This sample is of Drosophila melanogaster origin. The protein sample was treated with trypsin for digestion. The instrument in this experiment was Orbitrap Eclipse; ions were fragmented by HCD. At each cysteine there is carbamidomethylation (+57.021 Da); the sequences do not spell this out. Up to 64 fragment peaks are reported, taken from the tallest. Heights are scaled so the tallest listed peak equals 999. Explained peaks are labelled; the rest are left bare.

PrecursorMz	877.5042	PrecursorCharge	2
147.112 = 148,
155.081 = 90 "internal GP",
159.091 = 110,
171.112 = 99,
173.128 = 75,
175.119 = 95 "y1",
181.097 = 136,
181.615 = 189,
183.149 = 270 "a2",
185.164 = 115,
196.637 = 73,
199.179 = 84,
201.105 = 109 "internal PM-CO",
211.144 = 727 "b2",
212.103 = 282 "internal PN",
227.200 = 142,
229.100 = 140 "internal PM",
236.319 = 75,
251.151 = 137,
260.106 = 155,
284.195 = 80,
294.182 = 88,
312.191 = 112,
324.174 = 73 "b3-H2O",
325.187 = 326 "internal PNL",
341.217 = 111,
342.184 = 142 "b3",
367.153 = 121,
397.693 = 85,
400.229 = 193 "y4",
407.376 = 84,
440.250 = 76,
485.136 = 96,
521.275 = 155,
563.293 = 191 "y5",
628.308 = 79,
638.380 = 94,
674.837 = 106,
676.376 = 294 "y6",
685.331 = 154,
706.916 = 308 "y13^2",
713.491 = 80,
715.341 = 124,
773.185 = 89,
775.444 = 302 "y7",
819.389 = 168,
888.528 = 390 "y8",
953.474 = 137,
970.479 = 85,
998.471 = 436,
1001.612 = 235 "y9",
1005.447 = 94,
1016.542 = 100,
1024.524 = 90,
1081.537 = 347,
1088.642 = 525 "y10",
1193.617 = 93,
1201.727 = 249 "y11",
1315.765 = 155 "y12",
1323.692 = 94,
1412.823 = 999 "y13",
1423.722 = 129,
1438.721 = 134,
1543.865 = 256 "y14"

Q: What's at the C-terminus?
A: R (arginine).

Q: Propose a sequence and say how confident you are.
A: IPMPNLSLIVLYGPAR, high

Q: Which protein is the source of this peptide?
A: LD42289p (CG4036, Q8MR16), residues 244 to 259; it is shared, with other genes numbering 1.

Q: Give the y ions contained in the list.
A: y1, y4, y5, y6, y7, y8, y9, y10, y11, y12, y13 and y14.